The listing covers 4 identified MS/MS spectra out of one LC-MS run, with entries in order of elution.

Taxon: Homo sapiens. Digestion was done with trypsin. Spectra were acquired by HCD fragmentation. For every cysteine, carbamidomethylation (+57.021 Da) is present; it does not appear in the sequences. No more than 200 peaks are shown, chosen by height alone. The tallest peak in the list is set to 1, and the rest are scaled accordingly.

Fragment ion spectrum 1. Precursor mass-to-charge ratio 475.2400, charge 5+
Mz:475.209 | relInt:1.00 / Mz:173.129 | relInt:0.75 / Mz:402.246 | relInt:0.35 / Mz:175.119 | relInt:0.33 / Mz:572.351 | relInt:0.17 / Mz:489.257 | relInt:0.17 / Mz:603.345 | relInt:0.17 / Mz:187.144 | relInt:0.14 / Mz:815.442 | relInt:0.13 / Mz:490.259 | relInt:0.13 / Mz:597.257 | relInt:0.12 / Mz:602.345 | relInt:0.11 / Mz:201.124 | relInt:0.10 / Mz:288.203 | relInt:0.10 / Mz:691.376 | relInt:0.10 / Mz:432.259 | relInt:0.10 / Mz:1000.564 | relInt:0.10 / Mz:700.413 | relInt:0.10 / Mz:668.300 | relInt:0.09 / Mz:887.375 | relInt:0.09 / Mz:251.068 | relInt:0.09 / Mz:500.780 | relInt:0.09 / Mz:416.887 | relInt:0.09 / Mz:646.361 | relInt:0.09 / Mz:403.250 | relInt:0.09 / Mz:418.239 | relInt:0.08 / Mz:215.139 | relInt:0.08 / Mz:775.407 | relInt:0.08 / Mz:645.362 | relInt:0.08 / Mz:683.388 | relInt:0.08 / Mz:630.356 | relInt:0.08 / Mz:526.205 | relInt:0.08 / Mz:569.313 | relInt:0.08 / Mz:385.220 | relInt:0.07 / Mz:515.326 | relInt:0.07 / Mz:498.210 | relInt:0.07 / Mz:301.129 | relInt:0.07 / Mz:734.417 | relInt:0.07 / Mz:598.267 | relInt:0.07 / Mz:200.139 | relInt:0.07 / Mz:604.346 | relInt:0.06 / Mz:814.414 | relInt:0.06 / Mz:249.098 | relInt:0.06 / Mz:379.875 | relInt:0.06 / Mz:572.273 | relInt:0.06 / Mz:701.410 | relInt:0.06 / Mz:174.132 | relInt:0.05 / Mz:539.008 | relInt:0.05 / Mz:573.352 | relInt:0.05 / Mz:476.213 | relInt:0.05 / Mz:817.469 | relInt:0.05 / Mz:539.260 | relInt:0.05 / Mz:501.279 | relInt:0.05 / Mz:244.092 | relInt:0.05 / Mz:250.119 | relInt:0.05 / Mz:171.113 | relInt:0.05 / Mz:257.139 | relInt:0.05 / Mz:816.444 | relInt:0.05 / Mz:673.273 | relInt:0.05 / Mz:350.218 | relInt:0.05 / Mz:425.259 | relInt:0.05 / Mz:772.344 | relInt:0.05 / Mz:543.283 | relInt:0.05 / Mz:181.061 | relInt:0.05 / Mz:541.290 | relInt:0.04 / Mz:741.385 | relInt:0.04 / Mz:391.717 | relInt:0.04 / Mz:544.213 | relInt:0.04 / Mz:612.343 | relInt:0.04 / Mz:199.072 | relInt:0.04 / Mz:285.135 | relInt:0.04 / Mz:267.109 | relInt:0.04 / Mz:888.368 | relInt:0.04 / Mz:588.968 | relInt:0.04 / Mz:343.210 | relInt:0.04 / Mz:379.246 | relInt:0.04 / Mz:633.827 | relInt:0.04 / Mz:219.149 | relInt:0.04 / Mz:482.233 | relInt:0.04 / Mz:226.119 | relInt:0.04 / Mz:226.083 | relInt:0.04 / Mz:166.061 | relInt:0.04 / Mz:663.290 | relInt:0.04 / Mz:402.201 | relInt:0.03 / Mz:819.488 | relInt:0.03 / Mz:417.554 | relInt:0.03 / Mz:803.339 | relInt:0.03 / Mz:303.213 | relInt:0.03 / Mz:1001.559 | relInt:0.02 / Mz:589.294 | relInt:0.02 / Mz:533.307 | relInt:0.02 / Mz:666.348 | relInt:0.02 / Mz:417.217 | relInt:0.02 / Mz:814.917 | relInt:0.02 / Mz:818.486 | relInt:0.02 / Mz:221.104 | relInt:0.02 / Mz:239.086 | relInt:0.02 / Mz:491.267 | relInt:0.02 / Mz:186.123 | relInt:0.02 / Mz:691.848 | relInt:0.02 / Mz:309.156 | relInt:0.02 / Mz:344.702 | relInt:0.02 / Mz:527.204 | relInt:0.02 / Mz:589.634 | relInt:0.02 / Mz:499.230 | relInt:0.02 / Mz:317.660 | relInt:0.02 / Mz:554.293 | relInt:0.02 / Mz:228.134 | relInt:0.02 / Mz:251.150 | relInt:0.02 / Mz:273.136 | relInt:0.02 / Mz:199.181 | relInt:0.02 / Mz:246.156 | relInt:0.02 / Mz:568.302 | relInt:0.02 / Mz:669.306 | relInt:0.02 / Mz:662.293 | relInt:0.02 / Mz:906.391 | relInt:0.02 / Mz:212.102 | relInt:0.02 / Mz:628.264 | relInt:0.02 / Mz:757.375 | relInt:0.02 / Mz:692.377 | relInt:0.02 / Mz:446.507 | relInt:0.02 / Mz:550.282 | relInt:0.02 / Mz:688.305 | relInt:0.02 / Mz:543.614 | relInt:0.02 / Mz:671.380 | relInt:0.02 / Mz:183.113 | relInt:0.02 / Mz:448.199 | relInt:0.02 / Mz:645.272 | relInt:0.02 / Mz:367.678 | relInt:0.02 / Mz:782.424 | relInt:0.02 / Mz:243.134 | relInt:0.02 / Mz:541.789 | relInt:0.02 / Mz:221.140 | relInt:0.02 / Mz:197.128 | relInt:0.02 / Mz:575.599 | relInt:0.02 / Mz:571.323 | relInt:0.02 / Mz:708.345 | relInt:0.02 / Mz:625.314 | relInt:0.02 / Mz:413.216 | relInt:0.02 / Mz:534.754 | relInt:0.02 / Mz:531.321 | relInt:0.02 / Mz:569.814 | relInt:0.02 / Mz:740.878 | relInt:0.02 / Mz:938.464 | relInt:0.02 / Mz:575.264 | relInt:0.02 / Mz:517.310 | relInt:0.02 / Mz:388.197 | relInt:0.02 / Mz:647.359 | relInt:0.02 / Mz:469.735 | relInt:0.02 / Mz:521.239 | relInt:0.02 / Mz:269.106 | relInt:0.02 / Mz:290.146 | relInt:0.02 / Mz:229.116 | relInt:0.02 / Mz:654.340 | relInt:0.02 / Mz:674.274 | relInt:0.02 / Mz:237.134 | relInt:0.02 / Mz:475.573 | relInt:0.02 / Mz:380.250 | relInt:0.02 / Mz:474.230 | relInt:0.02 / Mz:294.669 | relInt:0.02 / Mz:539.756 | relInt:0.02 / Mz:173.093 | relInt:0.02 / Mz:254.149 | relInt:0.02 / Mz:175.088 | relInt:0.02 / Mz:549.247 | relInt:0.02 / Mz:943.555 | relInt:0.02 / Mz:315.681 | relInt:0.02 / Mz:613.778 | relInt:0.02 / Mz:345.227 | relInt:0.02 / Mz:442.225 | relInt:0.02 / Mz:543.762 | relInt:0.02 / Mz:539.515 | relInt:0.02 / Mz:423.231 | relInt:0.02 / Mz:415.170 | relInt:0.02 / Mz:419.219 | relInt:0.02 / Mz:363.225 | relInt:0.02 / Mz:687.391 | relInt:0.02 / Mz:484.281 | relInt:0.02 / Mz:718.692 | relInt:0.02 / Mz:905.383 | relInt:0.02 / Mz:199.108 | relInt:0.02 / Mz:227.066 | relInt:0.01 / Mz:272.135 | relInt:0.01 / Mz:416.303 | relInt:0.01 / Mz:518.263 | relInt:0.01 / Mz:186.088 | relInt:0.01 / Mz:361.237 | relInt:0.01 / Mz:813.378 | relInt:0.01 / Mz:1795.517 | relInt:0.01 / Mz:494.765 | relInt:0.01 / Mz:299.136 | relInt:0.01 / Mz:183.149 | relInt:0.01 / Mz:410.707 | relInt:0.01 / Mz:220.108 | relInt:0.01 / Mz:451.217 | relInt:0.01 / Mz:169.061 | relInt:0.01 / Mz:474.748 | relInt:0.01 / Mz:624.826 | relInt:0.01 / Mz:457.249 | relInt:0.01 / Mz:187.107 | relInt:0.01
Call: SLENYHFVDEHGKDQGINIR as its M+1 isotope
Match confidence: 85%
Other contenders: nothing close
Calculated mass: 2370.1353 Da
Annotation:
175.12: y1
288.20: y2
402.25: y3
515.33: y4
572.35: y5
700.41: y6
815.44: y7
1000.56: y9
500.78: y9^2
569.31: y10^2
379.88: y10^3
633.83: y11^2
740.88: y13^2
814.41: y14^2
543.28: y14^3
588.97: y15^3
201.12: b2
385.22: y3-NH3
683.39: y6-NH3
624.83: y11-H2O^2
625.31: y11-NH3^2
183.11: b2-H2O
173.13: a2
171.11: int(GI)
186.09: int(QG)
186.12: int(GK)
200.14: int(IN-CO)
215.14: int(LE-CO)
226.08: int(EN-H2O)
228.13: int(IN)
243.13: int(LE)
244.09: int(EN)
249.10: int(EH-H2O)
257.14: int(HF-CO)
267.11: int(EH)
273.14: int(YH-CO)
285.14: int(HF)
301.13: int(YH)
413.22: int(QGIN)
415.17: int(NYH)
448.20: int(YHF)
499.23: int(HFVD)
544.21: int(ENYH)
174.13: a2 M+1
403.25: y3 M+1
501.28: y9^2 M+1
543.61: y14^3 M+1
569.81: y10^2 M+1
573.35: y5 M+1
701.41: y6 M+1
741.39: y13^2 M+1
814.92: y14^2 M+1
816.44: y7 M+1
1001.56: y9 M+1

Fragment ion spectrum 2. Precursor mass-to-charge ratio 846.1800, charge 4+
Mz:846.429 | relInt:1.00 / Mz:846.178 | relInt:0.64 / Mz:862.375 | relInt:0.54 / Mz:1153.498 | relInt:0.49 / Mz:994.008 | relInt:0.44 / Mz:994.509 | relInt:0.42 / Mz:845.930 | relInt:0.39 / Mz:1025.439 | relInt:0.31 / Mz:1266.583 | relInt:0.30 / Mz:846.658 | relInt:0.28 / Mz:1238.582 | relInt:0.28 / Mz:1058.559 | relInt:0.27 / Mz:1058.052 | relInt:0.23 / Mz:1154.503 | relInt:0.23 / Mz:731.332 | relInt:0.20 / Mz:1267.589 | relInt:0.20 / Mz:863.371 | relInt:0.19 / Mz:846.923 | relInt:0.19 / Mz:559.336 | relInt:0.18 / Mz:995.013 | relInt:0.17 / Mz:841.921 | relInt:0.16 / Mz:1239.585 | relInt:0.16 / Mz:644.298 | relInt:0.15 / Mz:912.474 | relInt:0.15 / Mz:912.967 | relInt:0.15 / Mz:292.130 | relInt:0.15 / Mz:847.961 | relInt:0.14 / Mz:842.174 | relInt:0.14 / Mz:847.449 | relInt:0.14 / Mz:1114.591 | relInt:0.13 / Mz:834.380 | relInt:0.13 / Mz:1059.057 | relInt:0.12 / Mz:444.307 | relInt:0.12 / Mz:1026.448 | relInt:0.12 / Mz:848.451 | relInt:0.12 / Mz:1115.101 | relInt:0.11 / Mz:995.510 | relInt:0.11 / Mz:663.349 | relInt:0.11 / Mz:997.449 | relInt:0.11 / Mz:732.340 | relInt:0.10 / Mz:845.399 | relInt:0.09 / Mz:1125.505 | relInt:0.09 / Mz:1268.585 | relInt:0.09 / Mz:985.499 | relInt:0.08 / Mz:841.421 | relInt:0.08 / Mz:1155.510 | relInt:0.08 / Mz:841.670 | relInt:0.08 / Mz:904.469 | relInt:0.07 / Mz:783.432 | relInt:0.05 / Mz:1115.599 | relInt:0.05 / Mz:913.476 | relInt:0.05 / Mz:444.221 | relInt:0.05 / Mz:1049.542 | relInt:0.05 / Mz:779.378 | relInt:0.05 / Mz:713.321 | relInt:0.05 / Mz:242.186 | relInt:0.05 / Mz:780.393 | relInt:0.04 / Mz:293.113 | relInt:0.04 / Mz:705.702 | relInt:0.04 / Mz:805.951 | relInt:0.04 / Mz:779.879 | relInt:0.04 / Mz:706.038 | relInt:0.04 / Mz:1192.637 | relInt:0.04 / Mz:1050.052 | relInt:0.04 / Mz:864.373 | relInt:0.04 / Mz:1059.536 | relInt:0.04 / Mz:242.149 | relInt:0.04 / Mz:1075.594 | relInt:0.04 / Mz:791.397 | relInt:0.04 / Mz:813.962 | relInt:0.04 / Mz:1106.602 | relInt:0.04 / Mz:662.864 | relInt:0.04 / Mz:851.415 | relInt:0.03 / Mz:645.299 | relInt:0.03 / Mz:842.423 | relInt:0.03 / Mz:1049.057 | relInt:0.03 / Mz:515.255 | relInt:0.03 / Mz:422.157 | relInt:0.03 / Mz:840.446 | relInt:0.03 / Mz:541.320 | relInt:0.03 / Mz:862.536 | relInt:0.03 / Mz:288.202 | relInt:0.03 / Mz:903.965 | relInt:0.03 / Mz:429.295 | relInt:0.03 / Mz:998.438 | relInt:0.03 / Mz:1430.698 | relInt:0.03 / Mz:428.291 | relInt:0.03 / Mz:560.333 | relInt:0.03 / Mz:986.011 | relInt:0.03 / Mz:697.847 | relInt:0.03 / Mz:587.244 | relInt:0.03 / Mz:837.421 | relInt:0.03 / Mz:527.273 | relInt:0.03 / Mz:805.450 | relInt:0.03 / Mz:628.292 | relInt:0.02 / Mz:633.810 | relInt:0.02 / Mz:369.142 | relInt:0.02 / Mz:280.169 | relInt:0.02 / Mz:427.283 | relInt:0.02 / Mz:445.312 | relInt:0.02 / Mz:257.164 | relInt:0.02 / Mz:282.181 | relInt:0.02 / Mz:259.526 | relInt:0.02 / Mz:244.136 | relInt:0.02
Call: SRAEAESMYQIKYEELQSLAGKHGDDLRR as its M+1 isotope
Match confidence: 90%
Other contenders: nothing close
Calculated mass: 3379.6579 Da
Annotation:
444.31: y3
559.34: y4
280.17: y4^2
527.27: y9^2
662.86: y12^2
783.43: y14^2
847.96: y15^2
912.47: y16^2
994.01: y17^2
1058.05: y18^2
705.70: y18^3
1114.59: y19^2
840.45: y21^3
244.14: b2
444.22: b4
515.26: b5
644.30: b6
731.33: b7
862.38: b8
1025.44: b9
1153.50: b10
1266.58: b11
697.85: b12^2
779.38: b13^2
427.28: y3-NH3
541.32: y4-H2O
851.42: y7-NH3
1106.60: y10-H2O
903.97: y16-NH3^2
985.50: y17-NH3^2
1049.06: y18-H2O^2
1049.54: y18-NH3^2
713.32: b7-H2O
834.38: a8
997.45: a9
1125.51: a10
1238.58: a11
841.42: precursor-H2O^4
841.67: precursor-NH3^4
845.93: precursor^4
242.15: int(QI)
242.19: int(IK)
257.16: int(AGK)
292.13: int(YQ)
293.11: int(YE)
422.16: int(YEE)
445.31: y3 M+1
645.30: b6 M+1
706.04: y18^3 M+1
732.34: b7 M+1
779.88: b13^2 M+1
841.92: precursor-NH3^4 M+1
842.17: precursor-NH3^4 M+2
842.42: precursor-NH3^4 M+3
846.18: precursor^4 M+1
846.43: precursor^4 M+2
863.37: b8 M+1
864.37: b8 M+2
904.47: y16-NH3^2 M+1
912.97: y16^2 M+1
913.48: y16^2 M+2
994.51: y17^2 M+1
995.01: y17^2 M+2
995.51: y17^2 M+3
1026.45: b9 M+1
1050.05: y18-NH3^2 M+1
1058.56: y18^2 M+1
1059.06: y18^2 M+2
1115.10: y19^2 M+1
1115.60: y19^2 M+2
1154.50: b10 M+1
1155.51: b10 M+2
1239.59: a11 M+1
1267.59: b11 M+1
1268.59: b11 M+2

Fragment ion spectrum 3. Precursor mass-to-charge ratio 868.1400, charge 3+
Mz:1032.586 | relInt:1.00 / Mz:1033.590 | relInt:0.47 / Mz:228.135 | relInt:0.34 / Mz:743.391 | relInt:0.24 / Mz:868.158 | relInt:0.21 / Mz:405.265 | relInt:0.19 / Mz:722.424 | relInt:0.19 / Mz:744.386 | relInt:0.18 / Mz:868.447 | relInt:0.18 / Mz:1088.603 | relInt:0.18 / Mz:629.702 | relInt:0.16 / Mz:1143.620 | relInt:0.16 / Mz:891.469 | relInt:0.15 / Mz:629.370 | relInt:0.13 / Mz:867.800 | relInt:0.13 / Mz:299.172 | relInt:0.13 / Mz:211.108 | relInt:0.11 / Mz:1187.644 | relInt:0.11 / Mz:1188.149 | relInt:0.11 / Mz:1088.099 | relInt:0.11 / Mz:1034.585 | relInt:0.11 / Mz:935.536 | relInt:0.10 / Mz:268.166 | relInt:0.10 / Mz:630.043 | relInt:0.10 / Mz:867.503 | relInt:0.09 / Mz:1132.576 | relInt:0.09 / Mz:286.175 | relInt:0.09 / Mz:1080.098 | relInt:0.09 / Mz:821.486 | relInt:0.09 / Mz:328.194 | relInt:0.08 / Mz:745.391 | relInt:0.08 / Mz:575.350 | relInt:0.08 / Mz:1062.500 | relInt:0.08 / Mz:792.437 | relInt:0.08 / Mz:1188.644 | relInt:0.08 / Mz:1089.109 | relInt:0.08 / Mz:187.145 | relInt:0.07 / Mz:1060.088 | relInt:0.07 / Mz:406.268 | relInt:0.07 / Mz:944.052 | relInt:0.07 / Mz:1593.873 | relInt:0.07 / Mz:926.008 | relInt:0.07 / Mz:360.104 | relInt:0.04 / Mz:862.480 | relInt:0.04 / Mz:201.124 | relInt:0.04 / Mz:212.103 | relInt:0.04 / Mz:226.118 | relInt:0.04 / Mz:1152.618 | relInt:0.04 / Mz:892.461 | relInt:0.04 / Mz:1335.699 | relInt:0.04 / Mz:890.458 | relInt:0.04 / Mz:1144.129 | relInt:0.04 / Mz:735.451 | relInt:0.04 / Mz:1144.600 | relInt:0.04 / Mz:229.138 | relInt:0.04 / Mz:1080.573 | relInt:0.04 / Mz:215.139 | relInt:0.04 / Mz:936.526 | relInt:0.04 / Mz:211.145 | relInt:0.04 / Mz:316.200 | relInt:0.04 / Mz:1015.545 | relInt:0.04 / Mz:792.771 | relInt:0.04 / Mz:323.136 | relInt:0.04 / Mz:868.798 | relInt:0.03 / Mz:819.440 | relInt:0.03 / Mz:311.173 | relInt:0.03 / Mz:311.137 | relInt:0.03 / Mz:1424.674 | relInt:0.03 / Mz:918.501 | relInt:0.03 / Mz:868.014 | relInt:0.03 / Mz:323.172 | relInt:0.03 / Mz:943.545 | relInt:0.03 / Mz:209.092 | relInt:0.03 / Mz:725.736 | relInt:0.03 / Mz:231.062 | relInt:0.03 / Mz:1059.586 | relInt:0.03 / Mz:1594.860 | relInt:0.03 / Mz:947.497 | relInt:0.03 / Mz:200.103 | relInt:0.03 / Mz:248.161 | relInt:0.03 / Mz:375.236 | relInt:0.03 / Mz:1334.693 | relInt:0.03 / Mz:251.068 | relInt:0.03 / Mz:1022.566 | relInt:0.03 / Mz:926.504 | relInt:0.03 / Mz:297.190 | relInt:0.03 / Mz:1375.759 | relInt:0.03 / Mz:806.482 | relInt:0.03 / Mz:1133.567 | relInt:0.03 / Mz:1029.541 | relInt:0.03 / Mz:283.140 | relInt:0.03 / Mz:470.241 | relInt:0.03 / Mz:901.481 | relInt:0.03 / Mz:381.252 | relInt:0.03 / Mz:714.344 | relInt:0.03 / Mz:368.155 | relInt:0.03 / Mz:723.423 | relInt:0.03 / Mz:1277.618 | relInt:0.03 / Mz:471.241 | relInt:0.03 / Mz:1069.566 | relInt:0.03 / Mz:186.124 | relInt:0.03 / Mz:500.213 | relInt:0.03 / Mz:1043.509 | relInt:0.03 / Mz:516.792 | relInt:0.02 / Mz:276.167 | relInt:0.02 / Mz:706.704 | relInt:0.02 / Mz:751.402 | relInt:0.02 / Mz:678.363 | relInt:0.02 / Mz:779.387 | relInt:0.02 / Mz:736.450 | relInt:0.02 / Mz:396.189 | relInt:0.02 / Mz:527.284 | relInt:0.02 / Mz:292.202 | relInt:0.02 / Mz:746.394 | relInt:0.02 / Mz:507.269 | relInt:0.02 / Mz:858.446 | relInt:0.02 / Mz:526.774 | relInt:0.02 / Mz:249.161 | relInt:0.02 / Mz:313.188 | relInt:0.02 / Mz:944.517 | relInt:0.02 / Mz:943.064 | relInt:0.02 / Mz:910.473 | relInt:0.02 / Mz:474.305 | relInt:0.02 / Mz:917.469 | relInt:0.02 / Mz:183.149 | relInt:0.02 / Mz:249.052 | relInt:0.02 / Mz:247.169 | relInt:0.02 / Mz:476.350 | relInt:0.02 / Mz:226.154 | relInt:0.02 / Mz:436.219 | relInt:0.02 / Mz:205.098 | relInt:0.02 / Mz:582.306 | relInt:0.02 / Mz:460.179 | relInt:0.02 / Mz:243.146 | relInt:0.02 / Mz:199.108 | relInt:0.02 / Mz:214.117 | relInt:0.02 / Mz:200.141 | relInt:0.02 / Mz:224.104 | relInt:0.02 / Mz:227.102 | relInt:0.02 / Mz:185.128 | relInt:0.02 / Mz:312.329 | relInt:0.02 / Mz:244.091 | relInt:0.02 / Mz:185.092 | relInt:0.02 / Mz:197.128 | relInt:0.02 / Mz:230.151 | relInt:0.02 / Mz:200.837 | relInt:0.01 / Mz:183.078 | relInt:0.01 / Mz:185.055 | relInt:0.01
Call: VQAQ[Deamidated]GPGLKEAFTNKPNVFTVVTR
Match confidence: 95%
Other contenders: nothing close
Calculated mass: 2601.3915 Da
Annotation:
276.17: y2
375.24: y3
474.31: y4
575.35: y5
722.42: y6
821.49: y7
935.54: y8
1032.59: y9
516.79: y9^2
1375.76: y12
1593.87: y14
926.01: y16^2
1059.59: y19^2
1088.10: y20^2
1152.62: y21^2
228.14: b2
299.17: b3
1080.57: b11
891.47: b17^2
918.50: y8-NH3
1015.55: y9-NH3
1143.62: y21-H2O^2
211.11: b2-NH3
862.48: b9-H2O
200.14: a2
186.12: int(NV-CO)
200.10: int(QA)
201.12: int(TV)
212.10: int(PN)
214.12: int(NV)
226.15: int(KP)
243.15: int(NK)
268.17: int(PGL)
311.17: int(PNV)
229.14: b2 M+1
723.42: y6 M+1
926.50: y16^2 M+1
1033.59: y9 M+1
1034.59: y9 M+2
1060.09: y19^2 M+1
1088.60: y20^2 M+1
1089.11: y20^2 M+2
1144.13: y21-H2O^2 M+1

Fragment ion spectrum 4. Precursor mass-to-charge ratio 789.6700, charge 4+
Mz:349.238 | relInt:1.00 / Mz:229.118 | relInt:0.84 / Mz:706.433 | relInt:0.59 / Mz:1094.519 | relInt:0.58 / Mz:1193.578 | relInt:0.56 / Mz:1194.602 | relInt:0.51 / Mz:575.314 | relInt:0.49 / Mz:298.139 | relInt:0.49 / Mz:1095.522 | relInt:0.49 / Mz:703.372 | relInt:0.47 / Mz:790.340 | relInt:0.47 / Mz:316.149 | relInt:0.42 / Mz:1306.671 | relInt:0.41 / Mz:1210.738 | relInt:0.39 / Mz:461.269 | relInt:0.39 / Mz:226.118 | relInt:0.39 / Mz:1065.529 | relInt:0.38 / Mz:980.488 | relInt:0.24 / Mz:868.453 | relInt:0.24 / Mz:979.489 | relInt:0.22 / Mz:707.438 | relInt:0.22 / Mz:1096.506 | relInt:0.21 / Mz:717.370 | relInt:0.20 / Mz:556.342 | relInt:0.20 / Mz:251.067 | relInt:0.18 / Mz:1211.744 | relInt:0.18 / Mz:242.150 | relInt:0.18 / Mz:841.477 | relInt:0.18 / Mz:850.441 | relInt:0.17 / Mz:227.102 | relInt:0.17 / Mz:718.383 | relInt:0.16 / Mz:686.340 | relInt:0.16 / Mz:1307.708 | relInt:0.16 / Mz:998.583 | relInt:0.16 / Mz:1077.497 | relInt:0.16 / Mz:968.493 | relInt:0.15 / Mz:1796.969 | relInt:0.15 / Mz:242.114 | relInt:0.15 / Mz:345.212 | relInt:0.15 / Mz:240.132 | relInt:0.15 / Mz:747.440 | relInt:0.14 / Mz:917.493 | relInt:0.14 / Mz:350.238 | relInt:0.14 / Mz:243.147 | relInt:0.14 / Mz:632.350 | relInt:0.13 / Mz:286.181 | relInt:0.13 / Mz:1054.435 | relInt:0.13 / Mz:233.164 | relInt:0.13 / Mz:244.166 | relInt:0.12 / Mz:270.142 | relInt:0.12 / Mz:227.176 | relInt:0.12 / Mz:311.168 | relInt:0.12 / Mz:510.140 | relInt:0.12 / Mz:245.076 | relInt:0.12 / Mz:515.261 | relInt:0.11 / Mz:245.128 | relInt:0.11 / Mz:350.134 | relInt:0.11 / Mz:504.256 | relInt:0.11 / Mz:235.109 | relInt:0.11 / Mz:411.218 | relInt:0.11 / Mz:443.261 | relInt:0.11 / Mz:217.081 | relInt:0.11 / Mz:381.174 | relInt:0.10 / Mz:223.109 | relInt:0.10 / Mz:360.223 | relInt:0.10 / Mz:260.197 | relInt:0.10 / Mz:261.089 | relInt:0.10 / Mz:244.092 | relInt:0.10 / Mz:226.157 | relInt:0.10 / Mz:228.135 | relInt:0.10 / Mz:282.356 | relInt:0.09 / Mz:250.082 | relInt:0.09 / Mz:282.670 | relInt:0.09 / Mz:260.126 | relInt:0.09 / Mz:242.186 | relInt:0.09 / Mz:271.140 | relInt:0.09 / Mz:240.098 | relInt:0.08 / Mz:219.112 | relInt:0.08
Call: DLSLNKLGIQTDDKGHIIVDEFQNTNVK as its M+1 isotope
Match confidence: 90%
Other contenders: nothing close
Calculated mass: 3153.6306 Da
Annotation:
360.22: y3
461.27: y4
575.31: y5
703.37: y6
850.44: y7
979.49: y8
1094.52: y9
1193.58: y10
1306.67: y11
229.12: b2
316.15: b3
841.48: b8
868.45: b16^2
443.26: y4-H2O
686.34: y6-NH3
1077.50: y9-NH3
298.14: b3-H2O
411.22: b4-H2O
980.49: y8 M+1
1095.52: y9 M+1